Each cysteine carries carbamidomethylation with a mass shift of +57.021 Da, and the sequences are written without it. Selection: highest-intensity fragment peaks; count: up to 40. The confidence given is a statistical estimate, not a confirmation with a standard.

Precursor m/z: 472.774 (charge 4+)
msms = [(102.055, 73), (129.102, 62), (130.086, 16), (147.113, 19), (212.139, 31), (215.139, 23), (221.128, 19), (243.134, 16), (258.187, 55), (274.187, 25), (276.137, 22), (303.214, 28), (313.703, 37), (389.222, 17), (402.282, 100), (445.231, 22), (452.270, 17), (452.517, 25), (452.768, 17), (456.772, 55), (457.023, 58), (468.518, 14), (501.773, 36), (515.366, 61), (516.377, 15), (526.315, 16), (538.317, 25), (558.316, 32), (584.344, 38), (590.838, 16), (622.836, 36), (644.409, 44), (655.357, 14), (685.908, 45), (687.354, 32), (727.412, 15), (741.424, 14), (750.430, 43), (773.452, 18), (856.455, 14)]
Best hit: M(+15.99)KIETNRLLEELVRK
Est. probability: 99%
PTMs: oxidation on M1; Monoisotopic mass: 1887.0612 Da; Share of listed intensity explained: 82%; Source protein: Mitogen-activated protein kinase kinase kinase 5 (MAP3K5, Q99683); Residues: 1248-1262; Taxon: Homo sapiens; Residues whose order the peaks leave open: M1-K2, T5-R7
Peak labels:
y(1) 147.11
y(2) 303.21
y(3) 402.28
y(4) 515.37
y(4)++ 258.19
y(5) 644.41
y(6) 773.45
y(11)++ 685.91
y(12)++ 750.43
y(13)+++ 538.32
b(2) 276.14
b(3) 389.22
b(7)++ 445.23
b(8)++ 501.77
b(9)++ 558.32
b(10)++ 622.84
b(11)++ 687.35
y(1)-H2O 129.10
y(1)-NH3 130.09
y(5)-H2O++ 313.70
y(12)-H2O++ 741.42
b(2)-CH4SO 212.14
precursor-CH4SO++++ 456.77
precursor-NH3++++ 468.52
IE-CO internal 215.14
IE internal 243.13
immonium E 102.06
precursor-CH4SO++++ M+1 457.02

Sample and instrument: The sample derives from Homo sapiens. The sample: tag: TAP. Proteolysis was carried out with trypsin. Note that fragmentation was by HCD.